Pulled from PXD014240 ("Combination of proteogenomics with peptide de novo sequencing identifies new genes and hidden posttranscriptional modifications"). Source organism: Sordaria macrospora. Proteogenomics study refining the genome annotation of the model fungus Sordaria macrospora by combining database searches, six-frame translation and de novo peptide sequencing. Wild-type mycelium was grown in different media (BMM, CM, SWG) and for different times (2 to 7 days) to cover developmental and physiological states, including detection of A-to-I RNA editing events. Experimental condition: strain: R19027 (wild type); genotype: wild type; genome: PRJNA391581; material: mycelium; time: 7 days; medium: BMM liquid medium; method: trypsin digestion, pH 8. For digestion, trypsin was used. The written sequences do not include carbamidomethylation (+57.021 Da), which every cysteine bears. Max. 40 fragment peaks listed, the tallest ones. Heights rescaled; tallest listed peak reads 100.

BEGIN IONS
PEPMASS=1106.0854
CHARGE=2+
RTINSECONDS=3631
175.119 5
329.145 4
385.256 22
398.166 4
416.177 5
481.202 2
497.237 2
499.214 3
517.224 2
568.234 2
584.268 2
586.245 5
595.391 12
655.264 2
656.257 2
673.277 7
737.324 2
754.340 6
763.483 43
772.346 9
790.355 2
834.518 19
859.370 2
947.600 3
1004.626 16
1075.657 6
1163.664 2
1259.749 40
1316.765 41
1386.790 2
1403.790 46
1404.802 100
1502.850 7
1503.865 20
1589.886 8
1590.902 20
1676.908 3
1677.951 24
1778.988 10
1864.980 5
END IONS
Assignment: GSTTSTSSVSGPSAGLAPAPIPIR
Certainty: secure, 99%
Monoisotopic mass: 2210.1543 Da | Mass error: +0.9 ppm | Intensity explained: 56%
Assigned peaks:
* 175.119 = y1
* 385.256 = y3
* 595.391 = y5
* 763.483 = y7
* 834.518 = y8
* 947.600 = y9
* 1004.626 = y10
* 1075.657 = y11
* 1259.749 = y13
* 1316.765 = y14
* 1403.790 = y15
* 1502.850 = y16
* 1589.886 = y17
* 1676.908 = y18
* 1864.980 = y20
* 1386.790 = y15-NH3
* 329.145 = b4-H2O
* 416.177 = b5-H2O
* 517.224 = b6-H2O
* 790.355 = b9-H2O